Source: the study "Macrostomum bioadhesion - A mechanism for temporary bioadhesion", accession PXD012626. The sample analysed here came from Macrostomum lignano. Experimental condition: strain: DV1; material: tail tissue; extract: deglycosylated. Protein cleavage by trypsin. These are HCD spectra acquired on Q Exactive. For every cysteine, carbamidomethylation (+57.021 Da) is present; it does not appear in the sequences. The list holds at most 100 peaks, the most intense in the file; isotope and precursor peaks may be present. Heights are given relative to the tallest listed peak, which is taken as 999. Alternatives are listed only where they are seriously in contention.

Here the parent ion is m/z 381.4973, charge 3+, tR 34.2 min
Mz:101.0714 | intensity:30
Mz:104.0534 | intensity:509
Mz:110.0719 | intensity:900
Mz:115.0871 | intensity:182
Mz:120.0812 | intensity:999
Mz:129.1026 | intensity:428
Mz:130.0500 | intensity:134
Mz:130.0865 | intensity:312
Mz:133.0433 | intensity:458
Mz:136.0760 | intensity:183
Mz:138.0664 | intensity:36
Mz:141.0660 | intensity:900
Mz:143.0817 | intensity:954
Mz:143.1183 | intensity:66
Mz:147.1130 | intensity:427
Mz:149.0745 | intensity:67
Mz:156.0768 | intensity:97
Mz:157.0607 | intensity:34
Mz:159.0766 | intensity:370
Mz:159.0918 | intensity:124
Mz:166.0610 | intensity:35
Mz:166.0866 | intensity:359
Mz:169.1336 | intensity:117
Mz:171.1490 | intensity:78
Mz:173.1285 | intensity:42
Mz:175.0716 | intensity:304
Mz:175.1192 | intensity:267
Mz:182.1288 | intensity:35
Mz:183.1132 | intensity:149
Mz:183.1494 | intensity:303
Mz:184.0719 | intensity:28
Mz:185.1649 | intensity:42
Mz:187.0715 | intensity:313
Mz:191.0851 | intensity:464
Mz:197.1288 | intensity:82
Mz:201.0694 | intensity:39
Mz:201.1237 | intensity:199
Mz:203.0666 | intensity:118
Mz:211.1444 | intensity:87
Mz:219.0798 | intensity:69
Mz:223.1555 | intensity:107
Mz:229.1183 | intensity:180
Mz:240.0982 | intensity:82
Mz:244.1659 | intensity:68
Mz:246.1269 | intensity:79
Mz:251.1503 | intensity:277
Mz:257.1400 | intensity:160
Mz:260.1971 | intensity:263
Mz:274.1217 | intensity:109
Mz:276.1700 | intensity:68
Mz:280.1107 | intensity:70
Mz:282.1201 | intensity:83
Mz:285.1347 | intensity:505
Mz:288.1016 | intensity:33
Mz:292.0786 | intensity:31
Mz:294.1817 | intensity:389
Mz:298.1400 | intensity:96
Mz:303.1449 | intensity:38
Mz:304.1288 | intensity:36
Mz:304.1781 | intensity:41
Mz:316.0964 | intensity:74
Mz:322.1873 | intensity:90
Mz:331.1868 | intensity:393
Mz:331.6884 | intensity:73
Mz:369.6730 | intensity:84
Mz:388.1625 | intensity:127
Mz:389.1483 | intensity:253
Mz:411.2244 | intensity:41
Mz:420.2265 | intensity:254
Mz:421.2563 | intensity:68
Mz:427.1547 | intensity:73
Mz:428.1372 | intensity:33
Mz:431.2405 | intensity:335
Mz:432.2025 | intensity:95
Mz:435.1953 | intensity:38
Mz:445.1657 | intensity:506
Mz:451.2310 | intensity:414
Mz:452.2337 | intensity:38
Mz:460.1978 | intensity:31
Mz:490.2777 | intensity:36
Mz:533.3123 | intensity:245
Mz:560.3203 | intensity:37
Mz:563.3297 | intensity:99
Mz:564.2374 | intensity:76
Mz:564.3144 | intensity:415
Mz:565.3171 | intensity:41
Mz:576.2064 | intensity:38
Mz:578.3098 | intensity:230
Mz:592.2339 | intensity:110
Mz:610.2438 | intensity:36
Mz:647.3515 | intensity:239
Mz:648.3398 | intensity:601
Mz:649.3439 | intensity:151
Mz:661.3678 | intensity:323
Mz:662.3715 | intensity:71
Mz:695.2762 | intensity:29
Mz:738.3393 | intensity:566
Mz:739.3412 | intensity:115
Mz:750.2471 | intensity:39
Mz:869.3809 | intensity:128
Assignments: 104.0534 imm(M); 110.0719 imm(H); 120.0812 imm(F); 129.1026 y1-H2O; 130.0865 y1-NH3; 133.0433 imm(C(cam)); 147.1130 y1; 159.0766 a2; 187.0715 b2; 276.1700 y2-H2O; 294.1817 y2; 369.6730 y5++; 431.2405 y3; 432.2025 int(FHF); 435.1953 y6++; 445.1657 int(CFH); 576.2064 int(MCFH); 578.3098 y4; 592.2339 int(CFHF); 738.3393 y5; 739.3412 y5 M+1; 869.3809 y6
Matches:
  ADSMCFHFK | confident
Chemical formula: C50H71N13O14S2
Monoisotopic mass: 1141.4685 Da
Mass error: +1.4 ppm
Intensity explained: 38%
Precursor neutral mass: 1141.470 Da
Stretches of unproven order: A1-D2